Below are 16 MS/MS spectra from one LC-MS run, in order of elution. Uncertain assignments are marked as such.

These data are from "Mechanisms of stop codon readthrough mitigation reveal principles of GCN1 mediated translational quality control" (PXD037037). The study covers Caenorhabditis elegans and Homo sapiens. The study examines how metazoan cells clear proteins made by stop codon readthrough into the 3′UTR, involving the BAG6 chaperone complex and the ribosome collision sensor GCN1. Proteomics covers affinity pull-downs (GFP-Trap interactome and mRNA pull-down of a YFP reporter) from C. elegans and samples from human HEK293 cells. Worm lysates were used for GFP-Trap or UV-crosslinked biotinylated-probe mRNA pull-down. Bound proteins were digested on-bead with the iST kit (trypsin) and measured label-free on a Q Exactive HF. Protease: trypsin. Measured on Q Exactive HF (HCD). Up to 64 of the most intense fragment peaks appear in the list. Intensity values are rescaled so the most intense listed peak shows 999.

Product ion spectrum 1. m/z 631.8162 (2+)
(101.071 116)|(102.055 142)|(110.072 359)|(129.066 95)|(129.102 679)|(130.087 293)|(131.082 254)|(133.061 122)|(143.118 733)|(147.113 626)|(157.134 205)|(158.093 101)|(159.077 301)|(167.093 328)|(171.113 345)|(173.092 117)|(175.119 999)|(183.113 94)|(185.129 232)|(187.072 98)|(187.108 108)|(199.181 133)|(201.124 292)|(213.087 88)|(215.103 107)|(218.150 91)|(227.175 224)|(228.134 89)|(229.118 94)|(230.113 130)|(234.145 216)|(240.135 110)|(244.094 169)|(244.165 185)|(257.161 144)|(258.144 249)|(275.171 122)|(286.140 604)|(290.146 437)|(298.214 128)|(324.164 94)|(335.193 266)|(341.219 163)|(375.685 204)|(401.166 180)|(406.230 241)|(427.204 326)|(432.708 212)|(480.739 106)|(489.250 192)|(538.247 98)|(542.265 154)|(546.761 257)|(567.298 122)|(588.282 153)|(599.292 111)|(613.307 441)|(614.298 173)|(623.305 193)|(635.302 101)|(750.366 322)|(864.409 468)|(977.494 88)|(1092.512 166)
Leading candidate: GIDINHK[Carboxymethyl]HDR [likely, 75%]
Assigned peaks: {"immonium H": 110.072, "a2": 143.118, "y1-NH3": 158.093, "b2": 171.113, "y1": 175.119, "internal ID-CO": 201.124, "internal IN": 228.134, "internal ID": 229.118, "a3": 258.144, "b3": 286.140, "y2": 290.146, "internal HK[Carboxymethyl]": 324.164, "y5++": 375.685, "y3": 427.204, "y6++": 432.708, "y7-NH3++": 480.739, "y7++": 489.250, "y8-NH3++": 538.247, "y8++": 546.761, "y4": 613.307, "prec-NH3++": 623.305, "y5": 750.366, "y6": 864.409, "y7": 977.494, "y8": 1092.512}

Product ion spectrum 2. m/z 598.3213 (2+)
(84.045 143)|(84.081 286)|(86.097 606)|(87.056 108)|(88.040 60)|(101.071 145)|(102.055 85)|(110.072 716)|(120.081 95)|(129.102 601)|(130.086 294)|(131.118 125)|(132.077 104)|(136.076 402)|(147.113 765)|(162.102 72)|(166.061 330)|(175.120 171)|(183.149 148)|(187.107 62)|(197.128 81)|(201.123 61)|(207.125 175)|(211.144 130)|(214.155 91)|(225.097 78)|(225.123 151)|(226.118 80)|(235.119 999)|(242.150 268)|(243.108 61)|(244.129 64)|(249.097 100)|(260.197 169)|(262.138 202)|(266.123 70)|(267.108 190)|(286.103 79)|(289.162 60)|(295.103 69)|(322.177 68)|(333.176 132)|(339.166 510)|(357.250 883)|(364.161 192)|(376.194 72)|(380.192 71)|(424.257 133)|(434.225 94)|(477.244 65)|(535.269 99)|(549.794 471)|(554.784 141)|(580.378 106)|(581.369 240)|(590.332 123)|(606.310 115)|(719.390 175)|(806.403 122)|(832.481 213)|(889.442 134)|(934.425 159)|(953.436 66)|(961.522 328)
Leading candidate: PHEILATTADK [confident, 99%]
Monoisotopic mass: 1194.6245 Da
Bonds covered: 10 of 10
Order taken from the database: none
Assigned peaks: {"immonium E-H2O": 84.045, "immonium K-NH3": 84.081, "immonium L/I": 86.097, "immonium D": 88.040, "immonium E": 102.055, "immonium H": 110.072, "y1-H2O": 129.102, "y1-NH3": 130.086, "y1": 147.113, "a2": 207.125, "b2": 235.119, "y2-H2O": 244.129, "internal HE-H2O": 249.097, "y2": 262.138, "internal HE": 267.108, "b6-H2O++": 322.177, "y3": 333.176, "b3": 364.161, "internal HEI": 380.192, "y4": 434.225, "b4": 477.244, "y5": 535.269, "y10++": 549.794, "b5": 590.332, "y6": 606.310, "y7": 719.390, "y8": 832.481, "y9": 961.522}

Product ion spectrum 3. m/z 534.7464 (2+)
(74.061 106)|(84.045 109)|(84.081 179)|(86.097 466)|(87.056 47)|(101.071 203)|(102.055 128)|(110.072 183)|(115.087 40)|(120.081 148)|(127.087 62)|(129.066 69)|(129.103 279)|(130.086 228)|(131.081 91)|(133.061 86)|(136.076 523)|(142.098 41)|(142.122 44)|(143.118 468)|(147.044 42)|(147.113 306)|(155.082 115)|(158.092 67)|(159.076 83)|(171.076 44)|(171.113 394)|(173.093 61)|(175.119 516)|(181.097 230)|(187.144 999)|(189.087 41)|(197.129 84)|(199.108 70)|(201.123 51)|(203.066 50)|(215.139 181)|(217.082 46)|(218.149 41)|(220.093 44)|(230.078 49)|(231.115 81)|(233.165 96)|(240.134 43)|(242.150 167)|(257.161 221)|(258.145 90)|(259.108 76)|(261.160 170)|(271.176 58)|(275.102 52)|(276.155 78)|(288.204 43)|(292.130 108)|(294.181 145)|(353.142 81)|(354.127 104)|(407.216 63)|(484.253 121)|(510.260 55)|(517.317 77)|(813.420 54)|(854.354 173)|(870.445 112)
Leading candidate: TIDNDSEFK [confident, 98%]
Monoisotopic mass: 1067.4771 Da
Bonds covered: 4 of 8
Order taken from the database: T1-I2, D3-D5, S6-E7
Assigned peaks: {"a1": 74.061, "immonium E-H2O": 84.045, "immonium K-NH3": 84.081, "immonium L/I": 86.097, "immonium N": 87.056, "immonium E": 102.055, "immonium F": 120.081, "y1-H2O": 129.103, "y1-NH3": 130.086, "y1": 147.113, "a2": 187.144, "b2-H2O": 197.129, "b2": 215.139, "y2": 294.181, "y4": 510.260, "y7": 854.354}

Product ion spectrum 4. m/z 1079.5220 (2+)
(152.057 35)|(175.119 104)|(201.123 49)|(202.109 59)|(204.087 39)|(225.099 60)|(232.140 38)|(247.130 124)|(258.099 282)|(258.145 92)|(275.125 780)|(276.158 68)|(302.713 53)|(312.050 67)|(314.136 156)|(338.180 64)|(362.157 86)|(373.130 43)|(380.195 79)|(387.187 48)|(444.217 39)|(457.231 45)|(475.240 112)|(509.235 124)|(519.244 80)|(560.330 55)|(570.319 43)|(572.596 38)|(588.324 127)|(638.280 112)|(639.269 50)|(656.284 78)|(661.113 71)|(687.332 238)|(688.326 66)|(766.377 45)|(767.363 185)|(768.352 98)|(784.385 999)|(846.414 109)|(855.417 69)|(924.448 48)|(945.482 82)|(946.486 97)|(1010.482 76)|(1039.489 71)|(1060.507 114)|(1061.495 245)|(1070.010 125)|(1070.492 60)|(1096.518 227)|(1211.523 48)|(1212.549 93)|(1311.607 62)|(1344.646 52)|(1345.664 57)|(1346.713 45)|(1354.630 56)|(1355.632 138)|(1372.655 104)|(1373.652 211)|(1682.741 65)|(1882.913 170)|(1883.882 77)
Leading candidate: HHSLIEEVDGPSAPPANEEK picked at isotope +2 [confident, 99%]
Monoisotopic mass: 2155.0182 Da
Bonds covered: 13 of 19
Order taken from the database: P11-S12, P15-A16, N17-E18, E19-K20
Assigned peaks: {"internal SL": 201.123, "internal HS": 225.099, "a2": 247.130, "y2-H2O": 258.145, "b2": 275.125, "y2": 276.158, "internal HSL": 338.180, "b3": 362.157, "internal PPAN": 380.195, "y3-H2O": 387.187, "b4-H2O": 457.231, "b4": 475.240, "internal PPANE": 509.235, "y4": 519.244, "a5": 560.330, "b5-H2O": 570.319, "b5": 588.324, "internal PPANEE": 638.280, "y6": 687.332, "y7-H2O": 766.377, "y7-NH3": 767.363, "y7": 784.385, "b7": 846.414, "y8": 855.417, "y9-H2O": 924.448, "b8": 945.482, "b8 13C": 946.486, "y10": 1039.489, "b9": 1060.507, "prec-NH3++": 1070.010, "y11": 1096.518, "b13-H2O": 1354.630, "b13-H2O 13C": 1355.632, "b13": 1372.655, "b13 13C": 1373.652}

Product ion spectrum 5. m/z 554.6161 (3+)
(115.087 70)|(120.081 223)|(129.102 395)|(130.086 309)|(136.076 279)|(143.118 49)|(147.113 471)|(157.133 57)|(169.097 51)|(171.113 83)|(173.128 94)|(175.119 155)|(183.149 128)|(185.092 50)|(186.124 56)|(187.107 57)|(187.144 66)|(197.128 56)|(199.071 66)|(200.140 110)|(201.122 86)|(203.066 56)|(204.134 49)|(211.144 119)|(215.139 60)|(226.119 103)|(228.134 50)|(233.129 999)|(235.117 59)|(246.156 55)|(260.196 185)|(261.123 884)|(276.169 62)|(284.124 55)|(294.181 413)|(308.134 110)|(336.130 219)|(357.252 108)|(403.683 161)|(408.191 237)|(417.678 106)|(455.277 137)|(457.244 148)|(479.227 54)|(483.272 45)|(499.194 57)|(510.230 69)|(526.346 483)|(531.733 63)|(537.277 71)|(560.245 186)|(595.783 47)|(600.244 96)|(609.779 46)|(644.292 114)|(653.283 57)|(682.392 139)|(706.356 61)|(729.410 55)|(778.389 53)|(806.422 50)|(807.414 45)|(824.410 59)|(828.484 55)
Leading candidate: TN[Ammonia-loss]HYTPHVEGVSPLK [likely, 70%]
Assigned peaks: {"y1-H2O": 129.102, "y1-NH3": 130.086, "immonium Y": 136.076, "y1": 147.113, "b2": 199.071, "y2": 260.196, "a3": 308.134, "b3": 336.130, "y3": 357.252, "b7++": 417.678, "y9++": 483.272, "b4": 499.194, "b9++": 531.733, "b10++": 560.245, "b5": 600.244, "b11++": 609.779, "b12-H2O++": 644.292, "y7": 729.410, "y8": 828.484}

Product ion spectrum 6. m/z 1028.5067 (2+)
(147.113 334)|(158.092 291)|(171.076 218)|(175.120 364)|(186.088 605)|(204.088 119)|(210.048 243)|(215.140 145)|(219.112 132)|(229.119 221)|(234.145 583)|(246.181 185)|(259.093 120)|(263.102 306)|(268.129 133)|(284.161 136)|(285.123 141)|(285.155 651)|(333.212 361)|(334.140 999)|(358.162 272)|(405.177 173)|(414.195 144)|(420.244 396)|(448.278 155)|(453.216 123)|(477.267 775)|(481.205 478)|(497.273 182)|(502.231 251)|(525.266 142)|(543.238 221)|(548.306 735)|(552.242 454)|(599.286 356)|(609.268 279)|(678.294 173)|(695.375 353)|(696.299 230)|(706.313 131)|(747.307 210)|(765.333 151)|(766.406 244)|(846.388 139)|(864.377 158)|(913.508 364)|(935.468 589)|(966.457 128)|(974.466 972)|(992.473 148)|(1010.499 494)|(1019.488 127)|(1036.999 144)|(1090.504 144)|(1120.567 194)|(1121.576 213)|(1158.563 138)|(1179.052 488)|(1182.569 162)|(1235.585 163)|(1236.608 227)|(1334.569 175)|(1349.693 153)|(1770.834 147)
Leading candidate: NAVEEYLDGKPTSSDTISK picked at isotope +2 [confident, 99%]
Monoisotopic mass: 2052.9851 Da
Bonds covered: 10 of 18
Order taken from the database: N1-A2, L7-D8, G9-K10, P11-D15, T16-I17
Assigned peaks: {"y1": 147.113, "a2": 158.092, "b2": 186.088, "y2": 234.145, "b3-NH3": 268.129, "b3": 285.155, "internal VEE": 358.162, "b4": 414.195, "y4": 448.278, "b5": 543.238, "b6": 706.313, "y9": 935.468, "y11": 1120.567, "y11 13C": 1121.576}

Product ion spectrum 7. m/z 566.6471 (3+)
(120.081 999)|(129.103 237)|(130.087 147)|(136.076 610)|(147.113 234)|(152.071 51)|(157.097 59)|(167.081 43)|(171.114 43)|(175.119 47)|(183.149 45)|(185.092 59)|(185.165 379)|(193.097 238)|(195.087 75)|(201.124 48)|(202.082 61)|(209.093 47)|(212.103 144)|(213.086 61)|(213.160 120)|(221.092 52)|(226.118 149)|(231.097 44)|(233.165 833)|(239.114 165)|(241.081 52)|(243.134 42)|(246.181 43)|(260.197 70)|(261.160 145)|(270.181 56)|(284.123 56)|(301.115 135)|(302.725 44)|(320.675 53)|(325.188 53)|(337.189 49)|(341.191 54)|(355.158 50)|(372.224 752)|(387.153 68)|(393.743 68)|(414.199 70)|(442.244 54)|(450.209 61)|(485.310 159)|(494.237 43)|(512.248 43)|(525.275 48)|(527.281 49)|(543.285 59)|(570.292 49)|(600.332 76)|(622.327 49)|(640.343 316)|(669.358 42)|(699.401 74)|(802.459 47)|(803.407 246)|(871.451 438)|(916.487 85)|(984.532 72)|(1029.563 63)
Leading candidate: IVGVN[Deamidated]GQLIYPTTGHK [probable, 85%]
Monoisotopic mass: 1696.9148 Da
Bonds covered: 10 of 15
Order taken from the database: I1-V2, V4-Q7, G14-H15
Assigned peaks: {"y1-H2O": 129.103, "y1-NH3": 130.087, "immonium Y": 136.076, "y1": 147.113, "a2": 185.165, "b2": 213.160, "b3": 270.181, "internal N[Deamidated]GQ": 301.115, "y6++": 320.675, "y3": 341.191, "internal N[Deamidated]GQL": 414.199, "y4": 442.244, "internal PTTGH": 494.237, "y5-H2O": 525.275, "y5": 543.285, "y6-H2O": 622.327, "y6": 640.343, "b7": 669.358, "y7": 803.407, "y8": 916.487, "y9": 1029.563}

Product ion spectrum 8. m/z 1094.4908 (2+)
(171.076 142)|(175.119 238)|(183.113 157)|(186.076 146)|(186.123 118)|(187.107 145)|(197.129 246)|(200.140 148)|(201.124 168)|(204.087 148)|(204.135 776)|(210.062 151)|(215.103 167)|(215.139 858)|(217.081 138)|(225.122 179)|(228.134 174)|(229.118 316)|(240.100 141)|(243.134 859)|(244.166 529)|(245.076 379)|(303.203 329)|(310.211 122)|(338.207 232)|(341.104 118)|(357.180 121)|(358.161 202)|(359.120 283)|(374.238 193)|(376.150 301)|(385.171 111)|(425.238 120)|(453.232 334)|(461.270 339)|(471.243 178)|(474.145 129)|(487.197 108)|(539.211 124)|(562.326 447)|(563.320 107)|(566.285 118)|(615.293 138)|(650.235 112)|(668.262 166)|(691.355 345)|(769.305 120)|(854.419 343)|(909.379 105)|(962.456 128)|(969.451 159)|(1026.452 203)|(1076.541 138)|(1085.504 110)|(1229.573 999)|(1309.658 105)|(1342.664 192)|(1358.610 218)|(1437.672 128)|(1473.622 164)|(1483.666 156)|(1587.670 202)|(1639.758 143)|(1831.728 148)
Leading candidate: ELLDENDEPYDYETSAVGK picked at isotope +1 [confident, 99%]
Monoisotopic mass: 2185.9539 Da
Bonds covered: 15 of 18
Order taken from the database: E1-L2, P9-Y10, G18-K19
Assigned peaks: {"y2-H2O": 186.123, "y2-NH3": 187.107, "internal LD-CO": 201.124, "y2": 204.135, "a2": 215.139, "internal DE-CO": 217.081, "b2-H2O": 225.122, "internal AVG": 228.134, "internal LD": 229.118, "b2": 243.134, "internal DE": 245.076, "y3": 303.203, "b3-H2O": 338.207, "internal LDE": 358.161, "internal DEN": 359.120, "y4": 374.238, "internal PYD": 376.150, "b4-H2O": 453.232, "y5": 461.270, "b4": 471.243, "internal DEND": 474.145, "internal PYDY": 539.211, "y6": 562.326, "y11++": 615.293, "y7": 691.355, "internal PYDYET": 769.305, "y8": 854.419, "y9": 969.451, "y11": 1229.573, "y12": 1358.610, "y13": 1473.622, "y14": 1587.670, "y16": 1831.728}

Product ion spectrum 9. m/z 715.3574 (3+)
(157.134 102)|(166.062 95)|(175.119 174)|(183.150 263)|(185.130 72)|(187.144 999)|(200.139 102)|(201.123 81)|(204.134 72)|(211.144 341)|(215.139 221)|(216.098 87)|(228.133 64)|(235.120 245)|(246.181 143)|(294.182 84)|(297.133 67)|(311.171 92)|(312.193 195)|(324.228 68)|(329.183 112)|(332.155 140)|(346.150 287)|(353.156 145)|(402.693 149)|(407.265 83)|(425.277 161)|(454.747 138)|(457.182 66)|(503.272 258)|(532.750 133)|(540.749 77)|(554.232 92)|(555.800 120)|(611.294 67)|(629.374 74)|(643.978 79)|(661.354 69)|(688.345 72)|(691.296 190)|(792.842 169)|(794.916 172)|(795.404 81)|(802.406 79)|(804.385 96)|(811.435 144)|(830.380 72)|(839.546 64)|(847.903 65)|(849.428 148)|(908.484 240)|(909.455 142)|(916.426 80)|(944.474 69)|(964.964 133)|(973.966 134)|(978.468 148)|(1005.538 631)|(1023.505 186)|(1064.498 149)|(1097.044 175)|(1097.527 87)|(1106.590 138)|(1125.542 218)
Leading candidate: TIPHDGFHLFESTSNDVVK picked at isotope +1 [confident, 99%]
Monoisotopic mass: 2142.0382 Da
Bonds covered: 9 of 18
Order taken from the database: T1-I2, D5-F7, H8-L9, S12-T13, S14-V17, V18-K19
Assigned peaks: {"a2": 187.144, "b2": 215.139, "y2": 246.181, "b3-H2O": 294.182, "b3": 312.193, "internal HDGF": 457.182, "internal PHDGF": 554.232, "y11-NH3++": 611.294, "y6": 661.354, "y12++": 688.345, "internal PHDGFH": 691.296, "y15++": 847.903, "y8": 849.428, "y16++": 916.426, "y17++": 964.964, "y9": 978.468, "y10": 1125.542}

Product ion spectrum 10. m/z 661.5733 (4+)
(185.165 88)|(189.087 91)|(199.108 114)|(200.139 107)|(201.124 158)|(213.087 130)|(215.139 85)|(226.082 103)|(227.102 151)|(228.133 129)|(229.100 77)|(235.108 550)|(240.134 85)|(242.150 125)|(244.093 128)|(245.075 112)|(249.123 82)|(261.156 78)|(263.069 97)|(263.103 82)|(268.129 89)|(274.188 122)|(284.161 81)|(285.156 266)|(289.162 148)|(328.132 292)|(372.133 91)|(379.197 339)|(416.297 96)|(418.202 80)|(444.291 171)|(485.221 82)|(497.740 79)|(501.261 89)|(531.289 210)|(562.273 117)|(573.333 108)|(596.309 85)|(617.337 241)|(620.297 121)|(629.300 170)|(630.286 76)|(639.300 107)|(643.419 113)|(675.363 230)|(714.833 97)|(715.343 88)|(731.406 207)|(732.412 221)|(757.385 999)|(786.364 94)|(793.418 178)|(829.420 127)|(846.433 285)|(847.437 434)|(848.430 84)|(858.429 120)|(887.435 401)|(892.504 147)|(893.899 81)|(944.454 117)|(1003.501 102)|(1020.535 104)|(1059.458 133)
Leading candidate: YQNRIPDPC[Carbamidomethyl]NIGLNETPEIENR picked at isotope +1 [probable, 90%]
Monoisotopic mass: 2641.2555 Da
Bonds covered: 9 of 21
Order taken from the database: Y1-R4, P6-D7, P8-G12, L13-E15, P17-E18, N21-R22
Assigned peaks: {"internal NIG": 285.156, "y2": 289.162, "internal PC[Carbamidomethyl]N": 372.133, "y6++": 379.197, "y3": 418.202, "internal PC[Carbamidomethyl]NI": 485.221, "y4": 531.289, "b4": 562.273, "b5": 675.363, "b12++": 714.833, "y6": 757.385, "y7": 858.429, "b7": 887.435}

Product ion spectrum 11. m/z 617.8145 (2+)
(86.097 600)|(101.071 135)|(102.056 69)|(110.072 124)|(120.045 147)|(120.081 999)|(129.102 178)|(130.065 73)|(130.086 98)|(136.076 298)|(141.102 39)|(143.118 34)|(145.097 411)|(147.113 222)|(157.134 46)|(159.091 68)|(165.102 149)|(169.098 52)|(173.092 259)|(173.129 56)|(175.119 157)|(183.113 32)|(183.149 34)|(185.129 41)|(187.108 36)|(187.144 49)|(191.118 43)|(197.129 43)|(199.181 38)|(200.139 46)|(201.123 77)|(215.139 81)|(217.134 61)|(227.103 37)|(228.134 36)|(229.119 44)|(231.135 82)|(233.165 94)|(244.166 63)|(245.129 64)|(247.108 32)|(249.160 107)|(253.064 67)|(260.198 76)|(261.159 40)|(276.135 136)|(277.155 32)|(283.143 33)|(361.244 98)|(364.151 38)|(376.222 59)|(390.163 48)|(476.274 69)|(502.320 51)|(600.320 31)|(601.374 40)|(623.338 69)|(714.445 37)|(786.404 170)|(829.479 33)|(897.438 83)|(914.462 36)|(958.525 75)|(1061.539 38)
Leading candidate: TAFQYFDTLK picked at isotope +1 [confident, 99%]
Monoisotopic mass: 1232.6077 Da
Bonds covered: 8 of 9
Order taken from the database: T1-A2
Assigned peaks: {"immonium L/I": 86.097, "immonium Q": 101.071, "immonium F": 120.081, "y1-H2O": 129.102, "y1-NH3": 130.086, "immonium Y": 136.076, "a2": 145.097, "y1": 147.113, "b2": 173.092, "internal TL-CO": 187.144, "internal TL-H2O": 197.129, "internal TL": 215.139, "y2": 260.198, "internal FQ": 276.135, "y3": 361.244, "internal FDT": 364.151, "y4": 476.274, "y5": 623.338, "y6": 786.404, "y7-NH3": 897.438, "y7": 914.462, "y8": 1061.539}

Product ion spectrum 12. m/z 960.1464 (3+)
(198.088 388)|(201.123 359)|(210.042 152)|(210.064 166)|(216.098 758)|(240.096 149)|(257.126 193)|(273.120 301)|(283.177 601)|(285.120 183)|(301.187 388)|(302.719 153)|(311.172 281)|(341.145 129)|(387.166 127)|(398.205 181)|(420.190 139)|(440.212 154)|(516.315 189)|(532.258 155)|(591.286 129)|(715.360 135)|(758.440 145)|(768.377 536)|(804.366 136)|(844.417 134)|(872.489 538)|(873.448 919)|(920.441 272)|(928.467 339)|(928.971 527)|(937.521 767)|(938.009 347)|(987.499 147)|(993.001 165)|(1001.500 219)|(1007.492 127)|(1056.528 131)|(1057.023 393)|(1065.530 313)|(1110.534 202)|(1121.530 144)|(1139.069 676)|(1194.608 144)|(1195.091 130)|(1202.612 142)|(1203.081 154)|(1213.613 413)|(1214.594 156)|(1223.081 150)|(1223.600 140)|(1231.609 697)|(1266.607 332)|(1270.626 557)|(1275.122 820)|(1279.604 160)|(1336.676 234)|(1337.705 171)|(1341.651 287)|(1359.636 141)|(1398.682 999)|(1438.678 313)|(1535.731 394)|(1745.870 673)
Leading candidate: AGSISGQFQQQPLHGAGPEDNLEELVR picked at isotope +1 [confident, 99%]
Monoisotopic mass: 2876.4053 Da
Bonds covered: 17 of 26
Order taken from the database: A1-S3, P12-L13, P18-E19, L22-E23, E24-R27
Assigned peaks: {"b3-H2O": 198.088, "internal SI": 201.123, "b3": 216.098, "internal QQ": 257.126, "internal SGQ": 273.120, "b4-H2O": 311.172, "b5-H2O": 398.205, "internal SGQF": 420.190, "y4": 516.315, "y6": 758.440, "y14++": 768.377, "y7": 872.489, "y16++": 873.448, "y17-H2O++": 928.467, "y17-NH3++": 928.971, "y8": 987.499, "y18-NH3++": 993.001, "y18++": 1001.500, "y19-H2O++": 1056.528, "y19-NH3++": 1057.023, "y19++": 1065.530, "y20++": 1139.069, "y21++": 1203.081, "y10": 1213.613, "y22-NH3++": 1223.081, "y22++": 1231.609, "y23-NH3++": 1266.607, "y11": 1270.626, "y23++": 1275.122, "y12": 1341.651, "y13": 1398.682, "y14": 1535.731, "y16": 1745.870}

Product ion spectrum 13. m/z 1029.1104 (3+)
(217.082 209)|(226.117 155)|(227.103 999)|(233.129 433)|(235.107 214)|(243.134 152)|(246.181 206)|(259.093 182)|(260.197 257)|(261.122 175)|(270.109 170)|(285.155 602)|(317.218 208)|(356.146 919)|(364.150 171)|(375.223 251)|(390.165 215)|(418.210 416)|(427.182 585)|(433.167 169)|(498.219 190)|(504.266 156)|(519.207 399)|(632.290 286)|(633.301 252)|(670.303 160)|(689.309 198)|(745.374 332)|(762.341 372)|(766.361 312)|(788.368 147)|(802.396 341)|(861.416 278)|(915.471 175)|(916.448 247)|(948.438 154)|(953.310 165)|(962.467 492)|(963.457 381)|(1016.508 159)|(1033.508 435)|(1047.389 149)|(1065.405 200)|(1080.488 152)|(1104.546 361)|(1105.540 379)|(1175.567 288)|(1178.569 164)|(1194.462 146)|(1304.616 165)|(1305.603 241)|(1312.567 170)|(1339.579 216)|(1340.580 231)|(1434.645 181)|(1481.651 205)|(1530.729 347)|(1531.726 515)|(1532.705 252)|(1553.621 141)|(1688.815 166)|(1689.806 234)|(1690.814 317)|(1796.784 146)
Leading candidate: YAEDGGDDELEASEAPEEAAATVEEEEVK picked at isotope +3 [confident, 99%]
Monoisotopic mass: 3081.2946 Da
Bonds covered: 16 of 28
Order taken from the database: Y1-A2, D4-L10, A12-A15, P16-E17, V28-K29
Assigned peaks: {"b2": 235.107, "y2": 246.181, "internal PEE": 356.146, "b3": 364.150, "y3": 375.223, "internal EAPE": 427.182, "internal PEEAA": 498.219, "y4": 504.266, "y5": 633.301, "y6": 762.341, "y7": 861.416, "y8": 962.467, "y9": 1033.508, "b10-H2O": 1047.389, "b10": 1065.405, "y10": 1104.546, "y11": 1175.567, "b11": 1194.462, "y12": 1304.616, "y14": 1530.729, "y14 13C": 1531.726}

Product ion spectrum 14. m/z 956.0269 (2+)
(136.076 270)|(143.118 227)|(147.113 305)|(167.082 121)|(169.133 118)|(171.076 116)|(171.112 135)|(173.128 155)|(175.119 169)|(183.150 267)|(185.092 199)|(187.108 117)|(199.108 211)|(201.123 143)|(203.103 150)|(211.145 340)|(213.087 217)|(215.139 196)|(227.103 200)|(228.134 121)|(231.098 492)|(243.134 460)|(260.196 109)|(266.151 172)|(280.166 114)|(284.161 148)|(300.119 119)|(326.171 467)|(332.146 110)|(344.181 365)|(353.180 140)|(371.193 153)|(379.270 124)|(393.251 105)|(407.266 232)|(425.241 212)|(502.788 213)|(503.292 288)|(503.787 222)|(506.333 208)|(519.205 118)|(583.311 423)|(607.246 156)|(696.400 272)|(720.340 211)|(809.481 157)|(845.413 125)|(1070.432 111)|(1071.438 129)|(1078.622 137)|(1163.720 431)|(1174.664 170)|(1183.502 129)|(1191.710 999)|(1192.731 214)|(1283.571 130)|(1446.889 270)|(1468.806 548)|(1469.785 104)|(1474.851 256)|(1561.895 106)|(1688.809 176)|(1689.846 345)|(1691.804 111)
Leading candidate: LETVPLRPTALPSVSTET [probable, 90%]
Monoisotopic mass: 1910.0361 Da
Bonds covered: 8 of 17
Order taken from the database: L1-E2, P5-R7, P8-A10, P12-V14, T16-T18
Assigned peaks: {"a2": 215.139, "y2-H2O": 231.098, "b2": 243.134, "internal PSV-H2O": 266.151, "internal PSV": 284.161, "b3-H2O": 326.171, "y3-H2O": 332.146, "b3": 344.181, "internal PSVS": 371.193, "b4-H2O": 425.241, "y7": 720.340, "b7": 809.481, "b10": 1078.622, "a11": 1163.720, "b11": 1191.710, "y14": 1468.806, "b14": 1474.851, "b15": 1561.895}

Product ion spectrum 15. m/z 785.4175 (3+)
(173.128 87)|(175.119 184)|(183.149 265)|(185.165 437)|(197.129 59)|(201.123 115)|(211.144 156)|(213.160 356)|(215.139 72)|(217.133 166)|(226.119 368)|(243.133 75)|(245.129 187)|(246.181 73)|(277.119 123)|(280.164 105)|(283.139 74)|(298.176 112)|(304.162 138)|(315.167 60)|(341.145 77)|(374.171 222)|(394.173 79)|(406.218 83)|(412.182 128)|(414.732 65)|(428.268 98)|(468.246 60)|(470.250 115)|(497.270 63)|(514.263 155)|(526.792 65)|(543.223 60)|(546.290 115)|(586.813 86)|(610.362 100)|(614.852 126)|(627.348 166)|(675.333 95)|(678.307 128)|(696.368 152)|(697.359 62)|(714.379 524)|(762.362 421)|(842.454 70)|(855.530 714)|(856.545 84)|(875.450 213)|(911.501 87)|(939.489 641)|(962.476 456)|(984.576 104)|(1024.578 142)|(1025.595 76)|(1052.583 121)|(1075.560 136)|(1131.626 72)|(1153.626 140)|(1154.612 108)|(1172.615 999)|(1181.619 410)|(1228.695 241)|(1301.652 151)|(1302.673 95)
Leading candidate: LREDISPQIEPLSISEIEER picked at isotope +1 [confident, 99%]
Monoisotopic mass: 2352.2173 Da
Bonds covered: 15 of 19
Order taken from the database: L1-D4, I17-E18
Assigned peaks: {"internal IS-CO": 173.128, "y1": 175.119, "internal PL-CO": 183.149, "internal IS": 201.123, "internal PL": 211.144, "internal IE-CO": 215.139, "internal PQ": 226.119, "internal IE": 243.133, "internal ISP-H2O": 280.164, "internal ISP": 298.176, "y2": 304.162, "b7++": 406.218, "internal PQIE": 468.246, "b8++": 470.250, "b4": 514.263, "b9++": 526.792, "y4": 546.290, "y10++": 586.813, "b5": 627.348, "y5": 675.333, "b6-NH3": 697.359, "b6": 714.379, "y6": 762.362, "y7": 875.450, "a8": 911.501, "b8": 939.489, "y8": 962.476, "a9": 1024.578, "b9": 1052.583, "y9": 1075.560, "a10": 1153.626, "y10-H2O": 1154.612, "y10": 1172.615, "b10": 1181.619, "y11": 1301.652}

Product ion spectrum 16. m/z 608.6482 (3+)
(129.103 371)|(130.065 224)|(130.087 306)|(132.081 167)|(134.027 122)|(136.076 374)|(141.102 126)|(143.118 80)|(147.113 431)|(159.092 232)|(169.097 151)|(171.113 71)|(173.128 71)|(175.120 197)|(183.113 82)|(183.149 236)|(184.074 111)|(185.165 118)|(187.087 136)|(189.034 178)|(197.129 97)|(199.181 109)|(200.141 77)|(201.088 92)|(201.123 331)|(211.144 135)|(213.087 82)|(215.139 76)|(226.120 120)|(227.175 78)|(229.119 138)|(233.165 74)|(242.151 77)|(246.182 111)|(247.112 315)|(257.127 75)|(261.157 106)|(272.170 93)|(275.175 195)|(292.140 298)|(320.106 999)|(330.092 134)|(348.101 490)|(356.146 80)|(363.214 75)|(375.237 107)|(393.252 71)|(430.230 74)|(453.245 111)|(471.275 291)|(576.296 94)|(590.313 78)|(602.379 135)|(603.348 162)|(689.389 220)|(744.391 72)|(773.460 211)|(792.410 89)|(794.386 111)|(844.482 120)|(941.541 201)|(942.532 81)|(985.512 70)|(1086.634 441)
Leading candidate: C[Carbamidomethyl]WVPGHPNIQLQFVK picked at isotope +1 [possible, 45%] / C[Carbamidomethyl]WVPGHPN[Deamidated]IQLQFVK [unlikely, 10%]
Assigned peaks (top candidate): {"y1-H2O": 129.103, "y1-NH3": 130.087, "y1": 147.113, "immonium W": 159.092, "y3++": 197.129, "y2": 246.182, "y4++": 261.157, "y3-H2O": 375.237, "y3": 393.252, "y12++": 689.389, "y9": 1086.634}